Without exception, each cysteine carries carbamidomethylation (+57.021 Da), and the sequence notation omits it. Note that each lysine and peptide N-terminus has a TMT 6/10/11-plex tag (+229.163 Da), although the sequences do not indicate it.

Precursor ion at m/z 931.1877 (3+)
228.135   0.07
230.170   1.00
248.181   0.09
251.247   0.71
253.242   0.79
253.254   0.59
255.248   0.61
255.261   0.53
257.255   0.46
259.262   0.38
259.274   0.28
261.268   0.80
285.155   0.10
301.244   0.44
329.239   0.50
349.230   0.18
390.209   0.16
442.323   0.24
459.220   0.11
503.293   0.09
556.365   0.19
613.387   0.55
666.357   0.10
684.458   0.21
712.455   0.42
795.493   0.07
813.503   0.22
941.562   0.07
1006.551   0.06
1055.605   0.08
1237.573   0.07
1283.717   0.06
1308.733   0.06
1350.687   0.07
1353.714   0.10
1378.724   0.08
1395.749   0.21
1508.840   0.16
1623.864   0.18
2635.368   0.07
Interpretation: VLNGVTQNLDISNGNKYIGGTR
ID confidence: almost certain, 99%
PTMs: only the fixed ones
Monoisotopic mass: 2790.5394 Da
Intensity explained: 47%
Cleavages seen: 15 of 21
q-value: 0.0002
Source protein: Hemicentin (MGAL_10B047027, A0A8B6FU41)
Protein's organism: Mytilus galloprovincialis
Measured neutral mass: 2790.541 Da
Stretches of unproven order: N13-K16, G19-R22
Fragment annotation:
228.135   0.07 internal-IGG
230.170   1.00 whole tag
248.181   0.09 ?
251.247   0.71 ?
253.242   0.79 ?
253.254   0.59 ?
255.248   0.61 ?
255.261   0.53 ?
257.255   0.46 ?
259.262   0.38 ?
259.274   0.28 ?
261.268   0.80 ?
285.155   0.10 internal-LNG
301.244   0.44 a1
329.239   0.50 b1
349.230   0.18 ?
390.209   0.16 y4
442.323   0.24 b2
459.220   0.11 ?
503.293   0.09 y5
556.365   0.19 b3
613.387   0.55 b4
666.357   0.10 y6
684.458   0.21 a5
712.455   0.42 b5
795.493   0.07 b6-H2O
813.503   0.22 b6
941.562   0.07 b7
1006.551   0.06 ?
1055.605   0.08 b8
1237.573   0.07 ?
1283.717   0.06 b10
1308.733   0.06 y10
1350.687   0.07 ?
1353.714   0.10 ?
1378.724   0.08 y11-NH3
1395.749   0.21 y11
1508.840   0.16 y12
1623.864   0.18 y13
2635.368   0.07 ?

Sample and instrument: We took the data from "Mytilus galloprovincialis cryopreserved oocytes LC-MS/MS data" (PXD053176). The sample under study is from Mytilus galloprovincialis. Sample conditions: material: oocytes; multiplexed conditions: seawater control, DMSO 1.5 M, ethylene glycol 1.5 M, each cryoprotectant with flash freezing or monitored slow freezing; fraction: 7. Digest: trypsin. Instrument for these spectra: LTQ Orbitrap Elite.